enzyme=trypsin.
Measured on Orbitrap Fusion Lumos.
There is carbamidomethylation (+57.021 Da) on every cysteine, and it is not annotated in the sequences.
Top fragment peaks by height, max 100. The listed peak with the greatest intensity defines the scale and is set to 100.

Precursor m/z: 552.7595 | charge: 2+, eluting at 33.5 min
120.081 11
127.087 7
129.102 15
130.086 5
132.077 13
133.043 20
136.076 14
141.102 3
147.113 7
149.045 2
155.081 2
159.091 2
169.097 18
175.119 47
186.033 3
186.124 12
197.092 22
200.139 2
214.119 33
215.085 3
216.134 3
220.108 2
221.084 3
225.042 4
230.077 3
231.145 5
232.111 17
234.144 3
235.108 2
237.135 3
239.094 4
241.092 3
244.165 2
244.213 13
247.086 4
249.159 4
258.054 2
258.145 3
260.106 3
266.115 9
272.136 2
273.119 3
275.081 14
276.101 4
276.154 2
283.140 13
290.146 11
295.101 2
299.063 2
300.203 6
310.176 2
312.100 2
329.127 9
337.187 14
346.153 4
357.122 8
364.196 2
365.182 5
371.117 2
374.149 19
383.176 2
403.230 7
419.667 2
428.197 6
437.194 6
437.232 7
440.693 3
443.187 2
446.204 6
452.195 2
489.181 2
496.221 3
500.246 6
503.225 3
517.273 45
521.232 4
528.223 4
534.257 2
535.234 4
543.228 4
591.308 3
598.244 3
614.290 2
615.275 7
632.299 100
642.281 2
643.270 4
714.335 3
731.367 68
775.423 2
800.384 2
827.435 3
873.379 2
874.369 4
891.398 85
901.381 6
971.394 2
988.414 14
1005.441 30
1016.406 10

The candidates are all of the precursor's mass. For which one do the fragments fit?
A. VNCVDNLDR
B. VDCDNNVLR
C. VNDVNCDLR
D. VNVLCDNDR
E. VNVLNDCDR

Final answer: A, VNCVDNLDR. b and y ions matched: 12 for A, 3 for B, 7 for C, 7 for D and 7 for E.

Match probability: 99%
Labelled peaks:
* 133.043 = imm C(cam)
* 175.119 = y1
* 186.124 = a2
* 197.092 = b2-17
* 214.119 = b2
* 230.077 = internal DN
* 232.111 = internal CV-28
* 247.086 = internal NC-28
* 260.106 = internal CV
* 272.136 = y2-18
* 273.119 = y2-17
* 275.081 = internal NC
* 290.146 = y2
* 346.153 = a3
* 357.122 = b3-17
* 374.149 = b3
* 403.230 = y3
* 437.194 = y7-18^2
* 446.204 = y7^2
* 500.246 = y4-17
* 503.225 = y8^2
* 517.273 = y4
* 614.290 = y5-18
* 615.275 = y5-17
* 632.299 = y5
* 714.335 = y6-17
* 731.367 = y6
* 874.369 = y7-17
* 891.398 = y7
* 988.414 = y8-17
* 1005.441 = y8